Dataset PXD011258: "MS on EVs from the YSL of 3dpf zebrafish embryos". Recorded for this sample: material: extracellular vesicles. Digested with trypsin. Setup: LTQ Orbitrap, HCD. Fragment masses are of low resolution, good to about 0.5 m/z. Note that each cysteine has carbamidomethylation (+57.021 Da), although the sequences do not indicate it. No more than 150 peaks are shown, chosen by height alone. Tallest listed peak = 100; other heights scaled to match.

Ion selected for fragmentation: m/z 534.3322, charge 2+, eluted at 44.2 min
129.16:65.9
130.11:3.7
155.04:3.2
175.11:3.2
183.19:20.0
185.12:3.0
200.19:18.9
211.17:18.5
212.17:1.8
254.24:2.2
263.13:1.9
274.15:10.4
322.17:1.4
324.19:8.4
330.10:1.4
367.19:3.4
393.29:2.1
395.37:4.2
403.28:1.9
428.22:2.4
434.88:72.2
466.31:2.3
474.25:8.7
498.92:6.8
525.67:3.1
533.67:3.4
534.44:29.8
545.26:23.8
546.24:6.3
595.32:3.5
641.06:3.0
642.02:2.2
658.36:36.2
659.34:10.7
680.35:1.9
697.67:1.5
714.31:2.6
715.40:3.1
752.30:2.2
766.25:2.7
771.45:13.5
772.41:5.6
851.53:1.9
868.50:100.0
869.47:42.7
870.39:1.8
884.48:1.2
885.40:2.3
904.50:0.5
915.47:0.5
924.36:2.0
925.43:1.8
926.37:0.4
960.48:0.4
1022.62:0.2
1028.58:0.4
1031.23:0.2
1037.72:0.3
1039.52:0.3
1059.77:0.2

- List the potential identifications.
  1. AKPLLAAEVR, near certain, 99%

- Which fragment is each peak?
    175.11 y1
  183.19 b2-NH3
  200.19 b2
  274.15 y2
  324.19 b7-H2O++
  393.29 b4-NH3
  434.88 y8++
  474.25 y4
  498.92 y9++
  545.26 y5
  546.24 y5 isotope
  658.36 y6
  659.34 y6 isotope
  771.45 y7
  772.41 y7 isotope
  868.50 y8
  869.47 y8 isotope

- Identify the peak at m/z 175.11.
  The annotation at m/z 175.11 is y1, which stands for the last residue (R), charge 1+.

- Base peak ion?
  Ion y8 is the peak at m/z 868.50: the last 8 residues (PLLAAEVR), charge 1+.

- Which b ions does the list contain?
  b2.